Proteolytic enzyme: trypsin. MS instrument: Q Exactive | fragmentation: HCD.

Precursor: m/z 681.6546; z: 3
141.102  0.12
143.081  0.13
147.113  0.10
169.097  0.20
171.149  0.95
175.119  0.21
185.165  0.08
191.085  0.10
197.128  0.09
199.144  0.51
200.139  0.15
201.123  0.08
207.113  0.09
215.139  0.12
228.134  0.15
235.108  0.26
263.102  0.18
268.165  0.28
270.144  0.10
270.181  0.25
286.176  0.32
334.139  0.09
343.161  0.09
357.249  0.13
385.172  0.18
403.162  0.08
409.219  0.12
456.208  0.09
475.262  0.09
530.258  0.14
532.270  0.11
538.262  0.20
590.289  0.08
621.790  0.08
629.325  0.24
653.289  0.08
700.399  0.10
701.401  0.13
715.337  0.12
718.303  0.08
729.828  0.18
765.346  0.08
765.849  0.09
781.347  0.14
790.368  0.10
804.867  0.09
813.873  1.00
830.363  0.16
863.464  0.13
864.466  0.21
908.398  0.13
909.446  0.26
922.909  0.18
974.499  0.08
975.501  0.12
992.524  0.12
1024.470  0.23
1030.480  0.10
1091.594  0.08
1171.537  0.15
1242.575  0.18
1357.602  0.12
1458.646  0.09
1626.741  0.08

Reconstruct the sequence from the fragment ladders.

The precursor has m/z 681.6546 and charge 3+, which gives a neutral mass of 2041.942 Da.

Series: y; read from: C-terminus; start: water plus a proton (19.018):
y1 175.119: +156.101 = R
y3 409.219: +234.100 = possibly A + Y, or F + S, or H + P
y4 538.262: +129.043 = E
y5 653.289: +115.027 = D
y6 781.347: +128.058 = Q
y7 909.446: +128.099 = K
y8 1024.470: +115.024 = D
y9 1171.537: +147.067 = F
y10 1242.575: +71.038 = A
y11 1357.602: +115.027 = D
y12 1458.646: +101.044 = T
y14 1626.741: +168.095 = possibly A + P
Interval from the last y ion to the full peptide (MH+): 416.21 = a stretch of undetermined residues

b ladder as read from the N-terminus, with a proton (1.007) as the base:
b2 199.144: +198.137 = perhaps V + V
b3 286.176: +87.032 = S

Given the precursor mass, the b ion at 286.176 and the y ion at 1626.741 break bonds that are 131.04 apart: M

Combined: [gap 198.137]SM[gap 168.095]TDAFDKQDE[gap 234.100]R. These steps give only the mass of each gap.

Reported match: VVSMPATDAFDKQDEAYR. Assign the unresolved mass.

VV weighs 198.137, for the gap of 198.137.
PA weighs 168.090, for the gap of 168.095.
AY weighs 234.100, for the gap of 234.100.
Total: 2041.942 Da calculated, 2041.942 Da from the precursor.

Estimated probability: 99%
Peak assignments: 141.102 (internal PA-CO) | 169.097 (internal PA) | 171.149 (a2) | 175.119 (y1) | 199.144 (b2) | 207.113 (internal AY-CO) | 235.108 (internal AY) | 263.102 (internal FD) | 268.165 (b3-H2O) | 270.144 (internal PAT) | 286.176 (b3) | 334.139 (internal DAF) | 385.172 (internal PATD) | 409.219 (y3) | 456.208 (internal PATDA) | 538.262 (y4) | 621.790 (y10^2) | 653.289 (y5) | 729.828 (y12^2) | 765.346 (y13^2) | 765.849 (y13^2+i) | 781.347 (y6) | 804.867 (y14-H2O^2) | 813.873 (y14^2) | 909.446 (y7) | 922.909 (y16^2) | 1024.470 (y8) | 1171.537 (y9) | 1242.575 (y10) | 1357.602 (y11) | 1458.646 (y12) | 1626.741 (y14)
Probably co-isolated: GVIVQYGGQTPLK/2 at m/z 680.39, with 147.113 (y1) | 270.181 (b3) | 357.249 (y3) | 700.399 (y7) | 863.464 (y8)